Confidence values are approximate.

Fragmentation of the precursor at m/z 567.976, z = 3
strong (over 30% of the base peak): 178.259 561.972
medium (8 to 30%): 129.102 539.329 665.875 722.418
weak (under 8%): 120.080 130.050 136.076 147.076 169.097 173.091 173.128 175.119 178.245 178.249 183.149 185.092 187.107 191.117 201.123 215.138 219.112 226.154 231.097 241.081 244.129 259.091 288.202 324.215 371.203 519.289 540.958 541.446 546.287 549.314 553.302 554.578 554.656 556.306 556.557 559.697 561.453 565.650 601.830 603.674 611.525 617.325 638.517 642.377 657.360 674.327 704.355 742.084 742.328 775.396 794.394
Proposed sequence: EELKARISASAEELR (confident)
Molecular formula: C71H124N22O26
Monoisotopic mass: 1700.9057 Da
Matched intensity: 30%
Backbone bonds with an ion: 9 of 14
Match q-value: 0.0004
From protein: Apolipoprotein A-IV (APOA4, P06727)
Order taken from the database: A5-S8
Peaks accounted for: y1 = 175.119; a2 = 231.097; b2-H2O = 241.081; b2 = 259.091; y2 = 288.202; y4 = 546.287; b5-H2O = 553.302; parent-H2O+++ = 561.972; y11++ = 601.830; y5 = 617.325; y12-NH3++ = 657.360; y12++ = 665.875; y6 = 704.355; y13++ = 722.418; y7 = 775.396

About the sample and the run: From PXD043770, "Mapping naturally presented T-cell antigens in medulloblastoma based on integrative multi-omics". The biological source of the sample is Homo sapiens. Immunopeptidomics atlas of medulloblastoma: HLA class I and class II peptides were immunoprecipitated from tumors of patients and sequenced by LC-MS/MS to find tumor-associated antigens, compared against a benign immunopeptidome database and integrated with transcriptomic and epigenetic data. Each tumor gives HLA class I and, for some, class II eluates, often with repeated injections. Protease: none. Tandem mass spectra were obtained on Orbitrap Fusion Lumos by means of HCD fragmentation.